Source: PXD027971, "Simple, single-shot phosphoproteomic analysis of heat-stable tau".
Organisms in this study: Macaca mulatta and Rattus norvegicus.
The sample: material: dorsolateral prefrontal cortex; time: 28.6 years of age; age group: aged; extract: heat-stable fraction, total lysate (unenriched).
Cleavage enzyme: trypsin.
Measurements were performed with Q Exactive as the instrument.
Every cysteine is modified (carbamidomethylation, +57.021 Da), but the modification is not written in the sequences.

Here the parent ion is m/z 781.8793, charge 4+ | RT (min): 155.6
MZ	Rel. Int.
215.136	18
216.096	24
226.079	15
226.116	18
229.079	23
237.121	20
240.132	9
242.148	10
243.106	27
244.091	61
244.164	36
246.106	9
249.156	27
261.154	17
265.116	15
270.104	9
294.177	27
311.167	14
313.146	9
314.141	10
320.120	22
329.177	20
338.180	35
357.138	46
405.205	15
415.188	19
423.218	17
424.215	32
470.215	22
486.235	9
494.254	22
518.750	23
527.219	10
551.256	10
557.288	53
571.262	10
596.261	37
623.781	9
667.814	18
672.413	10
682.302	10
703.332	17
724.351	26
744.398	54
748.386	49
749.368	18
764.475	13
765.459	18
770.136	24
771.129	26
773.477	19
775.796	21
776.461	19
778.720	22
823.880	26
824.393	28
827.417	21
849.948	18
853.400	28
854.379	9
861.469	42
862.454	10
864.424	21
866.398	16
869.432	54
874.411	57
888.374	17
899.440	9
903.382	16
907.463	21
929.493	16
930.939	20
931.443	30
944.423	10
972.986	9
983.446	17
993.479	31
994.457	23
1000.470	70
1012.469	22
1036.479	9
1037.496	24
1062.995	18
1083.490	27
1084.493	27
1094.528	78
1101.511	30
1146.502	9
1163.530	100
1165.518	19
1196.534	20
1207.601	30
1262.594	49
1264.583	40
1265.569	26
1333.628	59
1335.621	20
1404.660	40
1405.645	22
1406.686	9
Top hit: AKELDPTNMTYITNQAAVYFEKGDYNK [high, 99%]
Molecular formula: C139H210N34O46S
Mass error: +0.7 ppm
Matched intensity: 43%
Bond coverage: 19 of 26
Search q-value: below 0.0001
Residues whose order the peaks leave open: A1-E3, L4-D5, T7-N8, N14-Q15, Y19-F20, G23-D24
Peak labels:
mz,ion
261.154,y2
424.215,y3
596.261,y5
724.351,y6
853.400,y7
1163.530,y9
1262.594,y10
1333.628,y11
1404.660,y12
823.880,y14^2
874.411,y15^2
930.939,y16^2
1012.469,y17^2
1062.995,y18^2
824.393,y21^3
329.177,b3
557.288,b5
869.432,b8
1000.470,b9
1101.511,b10
551.256,b10^2
1264.583,b11
993.479,b26^3
1146.502,y9-NH3
311.167,b3-H2O
983.446,b9-NH3
1083.490,b10-H2O
1084.493,b10-NH3
623.781,b11-H2O^2
972.986,b18-NH3^2
242.148,AAV internal
313.146,PTN internal
314.141,NQA internal
415.188,TNQA internal
931.443,y16^2 M+1